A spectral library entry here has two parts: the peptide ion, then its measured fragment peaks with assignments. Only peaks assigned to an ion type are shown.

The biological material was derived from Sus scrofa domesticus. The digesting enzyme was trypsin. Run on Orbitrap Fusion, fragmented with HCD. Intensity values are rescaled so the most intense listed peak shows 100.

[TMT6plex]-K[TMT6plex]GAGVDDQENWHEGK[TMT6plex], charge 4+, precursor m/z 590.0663
101.071	5	immonium Q
102.055	11	immonium E
110.071	81	immonium H
159.091	69	immonium W
230.170	82	cleaved tag
239.114	5	internal HE-CO
267.108	8	internal HE
350.203	37	y(4)²⁺
376.275	41	y(1)
386.758	8	b(4)²⁺
433.297	80	y(2)
434.728	7	y(5)-NH3²⁺
436.291	11	b(5)²⁺
493.805	46	b(6)²⁺
544.330	10	y(3)-H2O
551.318	86	b(7)²⁺
562.339	100	y(3)
587.426	6	b(1)
615.348	38	b(8)²⁺
670.860	5	b(9)-H2O²⁺
679.868	59	b(9)²⁺
699.397	34	y(4)
728.373	10	b(10)-NH3²⁺
736.889	81	b(10)²⁺
829.926	6	b(11)²⁺
885.477	6	y(5)
1101.623	6	b(7)
Probability: 99%

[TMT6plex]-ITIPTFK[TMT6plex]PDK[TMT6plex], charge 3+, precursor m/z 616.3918
120.081	27	immonium F
230.170	100	cleaved tag
315.259	19	a(1)
343.254	29	b(1)
376.276	98	y(1)
426.291	4	b(2)-H2O
444.302	25	b(2)
529.391	6	a(3)
539.375	4	b(3)-H2O
557.384	14	b(3)
588.356	27	y(3)
630.410	7	b(7)²⁺
630.911	8	b(7)²⁺+i
645.895	24	y(7)²⁺
702.434	4	y(8)²⁺
703.435	8	internal PTFK[TMT6plex]
736.450	4	b(9)²⁺
915.514	4	internal PTFK[TMT6plex]PD
1290.776	5	y(7)
1291.782	6	y(7)+i
Probability: 99%

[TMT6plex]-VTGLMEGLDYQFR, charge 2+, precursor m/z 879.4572
120.081	16	immonium F
136.076	16	immonium Y
158.092	13	y(1)-NH3
175.119	34	y(1)
230.170	100	cleaved tag
301.243	31	a(1)
329.239	27	b(1)
600.390	30	b(4)
613.309	66	y(4)
731.431	13	b(5)
898.433	21	y(7)
917.492	21	b(7)
1145.601	26	b(9)
1429.674	13	y(12)
Probability: 99%

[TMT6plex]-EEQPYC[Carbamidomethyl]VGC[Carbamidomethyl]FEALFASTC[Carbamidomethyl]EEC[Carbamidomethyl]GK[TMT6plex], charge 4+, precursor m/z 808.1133
101.071	7	immonium Q
102.055	9	immonium E
120.081	49	immonium F
133.043	25	immonium C(cam)
136.075	15	immonium Y
230.170	70	cleaved tag
330.145	10	internal FEA-H2O
348.155	9	internal FEA
376.275	78	y(1)
433.297	77	y(2)
437.147	7	internal C[Carbamidomethyl]FE
488.255	16	b(2)
588.320	6	a(3)
593.327	38	y(3)
616.313	100	b(3)
722.370	27	y(4)
848.436	7	a(5)
851.412	18	y(5)
876.430	41	b(5)
1008.471	9	a(6)
1011.447	11	y(6)
1036.460	24	b(6)
1112.488	6	y(7)
1135.530	11	b(7)
1192.552	7	b(8)
1199.525	9	y(8)
1270.565	7	y(9)
Probability: 99%

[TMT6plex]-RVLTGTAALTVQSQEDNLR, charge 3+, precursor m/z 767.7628
101.071	6	immonium Q
158.092	10	y(1)-NH3
175.119	40	y(1)
230.170	100	cleaved tag
288.203	7	y(2)
402.247	16	y(3)
429.274	16	b(6)²⁺
455.788	5	b(7)-H2O²⁺
464.793	36	b(7)²⁺
500.311	71	b(8)²⁺
556.853	25	b(9)²⁺
598.373	39	b(10)-H2O²⁺
607.377	17	b(10)²⁺
646.317	12	y(5)
656.918	5	b(11)²⁺
774.376	10	y(6)
861.406	38	y(7)
900.582	6	a(7)
928.576	8	b(7)
971.454	6	y(8)-H2O
971.621	6	a(8)
972.444	13	y(8)-NH3
989.467	30	y(8)
999.615	25	b(8)
1084.705	9	a(9)
1088.540	13	y(9)
1112.701	7	b(9)
1189.583	14	y(10)
1195.737	8	b(10)-H2O
Probability: 99%